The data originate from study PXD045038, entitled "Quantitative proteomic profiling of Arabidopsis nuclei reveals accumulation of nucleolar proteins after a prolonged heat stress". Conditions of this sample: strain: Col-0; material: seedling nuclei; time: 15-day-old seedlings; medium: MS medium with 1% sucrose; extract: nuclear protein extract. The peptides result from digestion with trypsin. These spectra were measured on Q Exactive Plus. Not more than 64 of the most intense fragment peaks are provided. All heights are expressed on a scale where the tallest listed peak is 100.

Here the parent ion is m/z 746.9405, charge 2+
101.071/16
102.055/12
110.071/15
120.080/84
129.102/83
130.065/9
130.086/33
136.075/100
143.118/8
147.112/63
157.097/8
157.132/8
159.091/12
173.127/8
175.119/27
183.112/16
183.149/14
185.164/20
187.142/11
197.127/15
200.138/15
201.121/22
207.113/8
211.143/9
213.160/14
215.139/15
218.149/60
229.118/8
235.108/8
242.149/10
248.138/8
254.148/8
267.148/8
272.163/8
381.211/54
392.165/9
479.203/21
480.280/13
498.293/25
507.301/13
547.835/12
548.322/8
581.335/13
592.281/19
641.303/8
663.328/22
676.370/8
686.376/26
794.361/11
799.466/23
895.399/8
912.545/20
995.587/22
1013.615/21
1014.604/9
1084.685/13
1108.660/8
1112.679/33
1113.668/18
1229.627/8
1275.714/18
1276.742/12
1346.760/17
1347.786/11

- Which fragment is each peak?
  y1-H2O+ 129.102
y1-NH3+ 130.086
immonium Y 136.075
y1+ 147.112
TI-CO internal 187.142
TI-H2O internal 197.127
y2-H2O+ 200.138
y2-NH3+ 201.121
YA-CO internal 207.113
TI internal 215.139
y2+ 218.149
DL internal 229.118
YA internal 235.108
y3+ 381.211
y4+ 480.280
b9-H2O++ 498.293
b9++ 507.301
b10-H2O++ 547.835
b10-NH3++ 548.322
y5+ 581.335
b6+ 686.376
b7+ 799.466
b8+ 912.545
b9-H2O+ 995.587
b11+ 1275.714
b12+ 1346.760

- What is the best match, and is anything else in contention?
  RTILSDLITVYAK (firm, 99%)

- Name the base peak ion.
  You are looking at immonium Y at m/z 136.075, which corresponds to the immonium ion of tyrosine.

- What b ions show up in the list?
  b6, b7, b8, b9, b11 and b12.

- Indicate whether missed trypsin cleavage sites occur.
  The peptide has 1, after R1.

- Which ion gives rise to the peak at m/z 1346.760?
  What appears at m/z 1346.760 is b12+, namely the first 12 residues (RTILSDLITVYA), charge 1+.